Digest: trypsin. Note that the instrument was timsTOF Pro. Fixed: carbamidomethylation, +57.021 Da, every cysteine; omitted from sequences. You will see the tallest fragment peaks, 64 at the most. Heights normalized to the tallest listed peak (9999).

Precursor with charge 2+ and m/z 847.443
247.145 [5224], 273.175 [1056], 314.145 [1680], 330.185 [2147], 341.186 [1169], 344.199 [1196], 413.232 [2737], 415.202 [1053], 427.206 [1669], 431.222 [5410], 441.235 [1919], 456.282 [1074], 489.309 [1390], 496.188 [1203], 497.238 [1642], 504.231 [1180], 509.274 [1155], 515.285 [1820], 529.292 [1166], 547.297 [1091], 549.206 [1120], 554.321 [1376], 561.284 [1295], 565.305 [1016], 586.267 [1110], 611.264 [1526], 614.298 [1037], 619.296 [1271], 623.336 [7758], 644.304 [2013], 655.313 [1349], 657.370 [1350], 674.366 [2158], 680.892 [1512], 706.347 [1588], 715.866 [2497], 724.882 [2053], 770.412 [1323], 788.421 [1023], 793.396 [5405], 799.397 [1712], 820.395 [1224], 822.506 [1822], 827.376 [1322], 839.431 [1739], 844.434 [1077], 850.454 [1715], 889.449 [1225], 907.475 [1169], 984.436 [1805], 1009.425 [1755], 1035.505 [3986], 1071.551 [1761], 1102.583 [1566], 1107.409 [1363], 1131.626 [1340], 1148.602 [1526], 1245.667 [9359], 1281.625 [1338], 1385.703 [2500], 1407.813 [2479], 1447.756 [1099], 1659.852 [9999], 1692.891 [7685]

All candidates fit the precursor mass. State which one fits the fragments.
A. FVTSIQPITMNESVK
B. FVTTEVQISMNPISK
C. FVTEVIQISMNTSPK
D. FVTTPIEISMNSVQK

D, that is, FVTTPIEISMNSVQK. Matched b and y ions: 2 for A, 5 for B, 3 for C and 9 for D.

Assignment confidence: confident
Peak assignments: 1245.667 -> y(11); 623.336 -> y(11)++; 431.222 -> b(4)-H2O; 793.396 -> y(7); 247.145 -> b(2); 1035.505 -> y(9); 715.866 -> y(13)-NH3++; 330.185 -> b(3)-H2O; 441.235 -> internal-TPIE; 706.347 -> y(6); 1148.602 -> y(10); 770.412 -> b(7)-H2O; 889.449 -> y(8)-NH3; 1447.756 -> y(13); 788.421 -> b(7)